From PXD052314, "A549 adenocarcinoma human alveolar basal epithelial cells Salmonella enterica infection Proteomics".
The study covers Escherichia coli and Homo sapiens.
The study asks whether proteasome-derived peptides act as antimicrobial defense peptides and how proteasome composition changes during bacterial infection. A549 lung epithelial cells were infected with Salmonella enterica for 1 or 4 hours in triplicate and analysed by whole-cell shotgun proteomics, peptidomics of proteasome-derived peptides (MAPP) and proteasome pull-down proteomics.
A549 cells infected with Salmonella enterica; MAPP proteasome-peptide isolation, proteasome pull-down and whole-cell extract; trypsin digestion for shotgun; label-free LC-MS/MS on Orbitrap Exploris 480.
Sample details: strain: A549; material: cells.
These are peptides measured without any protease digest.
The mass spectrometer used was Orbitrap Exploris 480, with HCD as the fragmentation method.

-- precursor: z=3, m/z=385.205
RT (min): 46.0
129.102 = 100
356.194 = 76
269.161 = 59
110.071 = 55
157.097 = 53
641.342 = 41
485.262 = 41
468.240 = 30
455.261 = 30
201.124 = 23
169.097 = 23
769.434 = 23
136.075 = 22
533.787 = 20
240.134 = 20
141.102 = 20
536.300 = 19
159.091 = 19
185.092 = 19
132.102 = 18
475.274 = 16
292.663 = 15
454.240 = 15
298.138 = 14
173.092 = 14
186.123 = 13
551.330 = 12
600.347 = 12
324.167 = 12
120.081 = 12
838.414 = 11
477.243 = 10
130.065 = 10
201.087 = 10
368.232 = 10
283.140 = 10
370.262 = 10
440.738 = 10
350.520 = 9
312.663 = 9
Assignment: SPAEKWSVHI
Confidence: 99%
PTMs: none
Chemical formula: C53H80N14O15
Theoretical neutral mass: 1152.5928 Da
Intensity explained: 60%
Backbone bonds with an ion: 8 of 9
Protein: Fascin (FSCN1, Q16658)
Protein positions: 127-136
Measured neutral mass: 1152.593 Da
Order not shown by the fragments: A3-E4
Annotation: immonium H = 110.071, y1 = 132.102, PA-CO internal = 141.102, a2 = 157.097, immonium W = 159.091, PA internal = 169.097, AE-CO internal = 173.092, b2 = 185.092, AE internal = 201.087, y2 = 269.161, PAE internal = 298.138, SVH internal = 324.167, y9+++ = 356.194, y3 = 368.232, y7-H2O++ = 440.738, y4 = 455.261, y8++ = 485.262, y9++ = 533.787, y5 = 641.342, y6 = 769.434